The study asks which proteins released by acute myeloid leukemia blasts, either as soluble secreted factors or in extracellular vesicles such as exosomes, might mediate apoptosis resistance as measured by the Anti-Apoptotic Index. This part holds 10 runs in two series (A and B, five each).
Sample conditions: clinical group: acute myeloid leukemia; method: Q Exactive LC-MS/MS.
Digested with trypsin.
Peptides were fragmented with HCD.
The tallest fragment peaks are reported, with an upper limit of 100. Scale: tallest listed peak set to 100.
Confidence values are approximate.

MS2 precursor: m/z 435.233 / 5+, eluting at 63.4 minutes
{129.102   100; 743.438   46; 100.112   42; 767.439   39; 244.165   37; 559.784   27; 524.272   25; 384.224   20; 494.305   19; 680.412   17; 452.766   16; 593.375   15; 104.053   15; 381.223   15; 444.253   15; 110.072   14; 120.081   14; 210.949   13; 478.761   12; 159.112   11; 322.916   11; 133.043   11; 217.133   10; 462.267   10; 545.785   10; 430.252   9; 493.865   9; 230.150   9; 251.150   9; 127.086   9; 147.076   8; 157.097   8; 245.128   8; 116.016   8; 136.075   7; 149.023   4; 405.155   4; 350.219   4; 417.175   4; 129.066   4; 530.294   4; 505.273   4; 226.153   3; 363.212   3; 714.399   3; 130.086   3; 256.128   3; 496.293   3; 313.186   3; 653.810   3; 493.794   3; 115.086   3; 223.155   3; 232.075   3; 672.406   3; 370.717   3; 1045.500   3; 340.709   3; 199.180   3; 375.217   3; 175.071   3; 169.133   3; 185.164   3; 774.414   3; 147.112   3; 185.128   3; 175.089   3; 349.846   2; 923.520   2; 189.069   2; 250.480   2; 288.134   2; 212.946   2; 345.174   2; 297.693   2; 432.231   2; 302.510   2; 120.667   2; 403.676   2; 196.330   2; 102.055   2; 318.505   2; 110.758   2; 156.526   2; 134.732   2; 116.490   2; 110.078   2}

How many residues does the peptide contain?
Its length is 20 residues.

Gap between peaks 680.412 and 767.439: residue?
Measured gap 87.027 versus residue mass 87.032: a match to serine (S).

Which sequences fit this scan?
TKDGKLPFC[Carbamidomethyl]AMGVSSVIHPK [very high, 99%]

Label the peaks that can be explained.
104.053 (Imm-M); 110.072 (Imm-H); 120.081 (Imm-F); 129.102 (y1-H2O); 130.086 (y1-NH3); 133.043 (Imm-C(cam)); 147.076 (internal SS-CO); 147.112 (y1); 157.097 (internal GV); 175.071 (internal SS); 189.069 (internal MG); 217.133 (internal PF-CO); 223.155 (internal IH-CO); 226.153 (y2-H2O); 230.150 (b2); 232.075 (internal C[Carbamidomethyl]A); 244.165 (y2); 245.128 (internal PF); 251.150 (internal IH); 288.134 (internal MGV); 313.186 (b6-H2O^2+); 340.709 (y6^2+); 345.174 (b3); 349.846 (b9^3+); 350.219 (internal VIH); 363.212 (y3-H2O); 370.717 (b7^2+); 375.217 (y7-H2O^2+); 381.223 (y3); 384.224 (y7^2+); 405.155 (internal PFC[Carbamidomethyl]); 444.253 (b8^2+); 462.267 (y9^2+); 494.305 (y4); 524.272 (b9^2+); 530.294 (b5); 559.784 (b10^2+); 593.375 (y5); 653.810 (b12^2+); 680.412 (y6); 767.439 (y7); 923.520 (y9)

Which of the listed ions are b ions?
b2, b3, b5, b7, b8, b9, b10 and b12.

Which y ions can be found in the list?
y1, y2, y3, y4, y5, y6, y7 and y9.

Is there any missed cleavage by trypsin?
2 found, after K2 and K5.

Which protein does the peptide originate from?
Oxygen-dependent coproporphyrinogen-III oxidase, mitochondrial (CPOX, P36551), residues 231 to 250.